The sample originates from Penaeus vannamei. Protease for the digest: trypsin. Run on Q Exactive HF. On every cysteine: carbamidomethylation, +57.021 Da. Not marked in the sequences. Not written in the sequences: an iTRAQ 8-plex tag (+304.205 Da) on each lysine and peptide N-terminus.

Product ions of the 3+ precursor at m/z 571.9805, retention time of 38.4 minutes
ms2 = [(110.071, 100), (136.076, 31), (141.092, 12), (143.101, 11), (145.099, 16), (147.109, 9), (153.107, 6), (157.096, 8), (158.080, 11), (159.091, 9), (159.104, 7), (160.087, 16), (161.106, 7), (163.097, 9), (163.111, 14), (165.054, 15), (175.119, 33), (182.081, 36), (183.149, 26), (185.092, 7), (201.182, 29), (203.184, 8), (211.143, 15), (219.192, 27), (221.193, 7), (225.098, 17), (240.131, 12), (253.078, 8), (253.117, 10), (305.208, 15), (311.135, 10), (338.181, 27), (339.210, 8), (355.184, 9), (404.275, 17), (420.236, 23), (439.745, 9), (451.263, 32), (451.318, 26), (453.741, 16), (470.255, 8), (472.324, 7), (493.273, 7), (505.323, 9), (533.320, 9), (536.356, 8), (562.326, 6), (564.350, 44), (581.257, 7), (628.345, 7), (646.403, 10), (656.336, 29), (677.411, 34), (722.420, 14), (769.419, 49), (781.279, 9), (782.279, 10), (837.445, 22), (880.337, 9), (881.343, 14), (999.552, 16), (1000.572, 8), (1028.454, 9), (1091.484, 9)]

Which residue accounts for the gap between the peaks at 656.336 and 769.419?
gap=113.083; residue=leucine or isoleucine (L/I); residue mass=113.084

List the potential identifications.
1) MGYLHMPEK | very strong, 98%

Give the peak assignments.
110.071 imm H
769.419 b4
677.411 y3
136.076 imm Y
656.336 b3
451.318 y1
453.741 b5^2+
339.210 y3^2+
628.345 a3
493.273 b2

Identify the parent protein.
long-chain-fatty-acid--CoA ligase (C7M84_011868, A0A423T080), residues 711 to 719.

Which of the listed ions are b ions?
b2, b3, b4 and b5.